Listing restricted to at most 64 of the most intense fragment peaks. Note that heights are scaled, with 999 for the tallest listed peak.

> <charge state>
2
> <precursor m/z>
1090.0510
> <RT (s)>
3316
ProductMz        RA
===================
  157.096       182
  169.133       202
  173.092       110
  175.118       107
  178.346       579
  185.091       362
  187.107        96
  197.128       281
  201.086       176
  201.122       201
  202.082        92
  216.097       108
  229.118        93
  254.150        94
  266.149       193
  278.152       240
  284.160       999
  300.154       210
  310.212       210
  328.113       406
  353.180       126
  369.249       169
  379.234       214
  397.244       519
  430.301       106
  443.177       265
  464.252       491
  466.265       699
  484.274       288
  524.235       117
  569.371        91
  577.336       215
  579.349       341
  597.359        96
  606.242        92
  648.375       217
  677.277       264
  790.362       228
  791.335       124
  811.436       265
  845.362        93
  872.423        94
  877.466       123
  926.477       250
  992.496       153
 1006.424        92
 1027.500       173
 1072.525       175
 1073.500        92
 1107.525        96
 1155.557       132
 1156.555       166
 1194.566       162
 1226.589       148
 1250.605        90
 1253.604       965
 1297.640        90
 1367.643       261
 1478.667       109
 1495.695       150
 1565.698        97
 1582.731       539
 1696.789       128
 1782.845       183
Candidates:
* SPVLSISQNPETDYAISVMK	99%
Modified residues: none | Chemical formula: C95H155N23O33S | Precursor error: -0.2 ppm | Cleavages seen: 15 of 19 | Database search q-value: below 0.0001 | Source protein: (thale cress) hypothetical protein (At2g36835, A0A178VTC0) | Order taken from the database: S1-P2, T12-D13, S17-V18, M19-K20
Peak labels:
157.096 a2
169.133 PV-CO internal
185.091 b2
187.107 SV internal
197.128 PV internal
201.122 LS internal
216.097 SQ internal
266.149 b3-H2O
278.152 y2
284.160 b3
310.212 PVL internal
369.249 a4
379.234 b4-H2O
397.244 b4
443.177 PETD internal
464.252 y4
466.265 b5-H2O
484.274 b5
577.336 y5
579.349 b6-H2O
597.359 b6
606.242 PETDY internal
648.375 y6
677.277 PETDYA internal
811.436 y7
1027.500 y9
1156.555 y10
1253.604 y11
1367.643 y12
1478.667 y13-NH3
1495.695 y13
1565.698 y14-NH3
1582.731 y14
1782.845 y16

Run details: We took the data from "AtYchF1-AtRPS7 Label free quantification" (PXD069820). The sample is from Arabidopsis thaliana. Sample details: material: whole seedlings; time: 11 days old. Protein digestion was performed with trypsin. Fragmentation by HCD; spectra measured on Orbitrap Fusion Lumos.